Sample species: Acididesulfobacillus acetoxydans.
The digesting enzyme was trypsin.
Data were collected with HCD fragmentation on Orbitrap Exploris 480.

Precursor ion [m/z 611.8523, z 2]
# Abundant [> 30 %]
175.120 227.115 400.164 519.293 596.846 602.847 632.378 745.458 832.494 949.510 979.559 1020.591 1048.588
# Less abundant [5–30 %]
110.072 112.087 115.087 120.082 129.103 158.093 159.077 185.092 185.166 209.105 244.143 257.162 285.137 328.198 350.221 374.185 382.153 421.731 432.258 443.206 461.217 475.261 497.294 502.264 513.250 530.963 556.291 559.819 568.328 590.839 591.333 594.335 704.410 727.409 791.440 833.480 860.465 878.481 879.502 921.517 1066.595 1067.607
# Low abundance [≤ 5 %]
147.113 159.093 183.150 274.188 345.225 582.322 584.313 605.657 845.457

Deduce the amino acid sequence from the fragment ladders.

Precursor m/z = 611.8523, charge = 2+, neutral mass = 1221.690 Da.

y ladder, starting at 19.018 for water plus a proton, read from the C-terminus:
y1 175.120: +156.102 = R
y2 274.188: +99.068 = V
y3 345.225: +71.037 = A
y4 432.258: +87.033 = S
y5 519.293: +87.035 = S
y6 632.378: +113.085 = L/I
y7 745.458: +113.080 = L/I
y8 832.494: +87.036 = S
y9 979.559: +147.065 = F
The last y ion falls 243.14 short of MH+, which corresponds to a gap (could be D + K, or R + S, in either order)

Reading the b ions from the N-terminus, with a proton (1.007) as the start:
b2 244.143: +243.136 = a gap (could be D + K, or R + S, in either order)
b 591.333: +347.190 = a gap that this step does not resolve
b 704.410: +113.077 = L/I
b 791.440: +87.030 = S
b 878.481: +87.041 = S
b 949.510: +71.029 = A
b 1048.588: +99.078 = V
Step from the final b ion to the whole peptide (MH+ - H2O): 156.10 = R

What the steps support is <243.136>FSLLSSAVR; they leave the rest open. I and L are not distinguished.

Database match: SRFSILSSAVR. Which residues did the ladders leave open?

SR accounts for the 243.136 gap (calc. 243.133).
Peptide mass: 1221.683 Da (calculated).

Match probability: 99%
Peak identities: 112.087: imm(R-NH3) | 120.082: imm(F) | 158.093: y1-NH3 | 159.077: int(SA) | 175.120: y1 | 227.115: b2-NH3 | 244.143: b2 | 257.162: y2-NH3 | 274.188: y2 | 328.198: y3-NH3 | 345.225: y3 | 374.185: b3-NH3 | 432.258: y4 | 461.217: b4-NH3 | 475.261: b9^2 | 502.264: y5-NH3 | 519.293: y5 | 559.819: y10-NH3^2 | 568.328: y10^2 | 591.333: b5 | 602.847: p-H2O^2 | 632.378: y6 | 704.410: b6 | 745.458: y7 | 791.440: b7 | 832.494: y8 | 860.465: b8-H2O | 878.481: b8 | 921.517: a9 | 949.510: b9 | 979.559: y9 | 1020.591: a10 | 1048.588: b10